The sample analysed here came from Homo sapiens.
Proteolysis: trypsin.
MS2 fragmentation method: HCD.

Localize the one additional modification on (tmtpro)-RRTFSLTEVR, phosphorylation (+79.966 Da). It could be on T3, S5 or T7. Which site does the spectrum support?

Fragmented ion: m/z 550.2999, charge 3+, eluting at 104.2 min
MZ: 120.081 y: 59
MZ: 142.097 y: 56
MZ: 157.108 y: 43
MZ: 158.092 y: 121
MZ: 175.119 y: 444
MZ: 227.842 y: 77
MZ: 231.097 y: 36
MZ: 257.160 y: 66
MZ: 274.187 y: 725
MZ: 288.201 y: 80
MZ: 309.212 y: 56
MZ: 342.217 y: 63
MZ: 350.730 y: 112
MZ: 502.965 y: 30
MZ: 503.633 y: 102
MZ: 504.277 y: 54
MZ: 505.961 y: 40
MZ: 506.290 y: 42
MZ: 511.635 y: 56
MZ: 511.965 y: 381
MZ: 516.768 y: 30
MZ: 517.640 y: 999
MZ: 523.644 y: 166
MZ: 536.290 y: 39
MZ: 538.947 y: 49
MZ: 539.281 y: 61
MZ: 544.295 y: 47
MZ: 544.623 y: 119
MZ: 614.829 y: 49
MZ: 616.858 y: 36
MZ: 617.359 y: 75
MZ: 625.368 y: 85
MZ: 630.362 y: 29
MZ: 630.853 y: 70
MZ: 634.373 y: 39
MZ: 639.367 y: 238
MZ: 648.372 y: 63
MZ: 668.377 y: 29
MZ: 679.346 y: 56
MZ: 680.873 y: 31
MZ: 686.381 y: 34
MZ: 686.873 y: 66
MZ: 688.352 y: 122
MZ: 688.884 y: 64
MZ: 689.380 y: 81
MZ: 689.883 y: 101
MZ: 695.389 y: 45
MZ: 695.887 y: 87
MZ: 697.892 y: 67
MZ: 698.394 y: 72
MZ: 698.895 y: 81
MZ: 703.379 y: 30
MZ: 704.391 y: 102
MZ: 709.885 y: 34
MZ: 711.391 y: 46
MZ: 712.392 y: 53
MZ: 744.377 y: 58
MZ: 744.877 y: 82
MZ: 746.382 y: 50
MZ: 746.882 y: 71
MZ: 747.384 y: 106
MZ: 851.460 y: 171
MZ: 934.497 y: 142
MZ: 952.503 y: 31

Ion(s) y6 at 704.391 and y7 at 851.460: match for T3, no match for S5. The ion evidence from y5 at 617.359, y6 at 704.391 and y7 at 851.460 matches a modified T3 and not a modification on T7. The site is T3: (tmtpro)-RRT(ph)FSLTEVR.

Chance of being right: 0.99
Fragment annotation: 175.119 (y1 +R), 274.187 (y2 +V), 504.277 (y4 +TE), 617.359 (y5 +L), 704.391 (y6 +S), 851.460 (y7 +F), 309.212 (b2++ +(tmtpro)-RR), 516.768 (b5++ +T(ph)FS), 688.352 (b8++ +LTE), 157.108 (y1-H2O), 158.092 (y1-NH3), 257.160 (y2-NH3), 686.381 (y6-H2O), 934.497 (y8-H3PO4), 350.730 (b3-H3PO4++), 614.829 (b7-H2O++), 639.367 (b8-H3PO4++), 679.346 (b8-H2O++), 517.640 (prec-H3PO4+++), 544.295 (prec-H2O+++), 544.623 (prec-NH3+++), 231.097 (int TE), 120.081 (immonium F)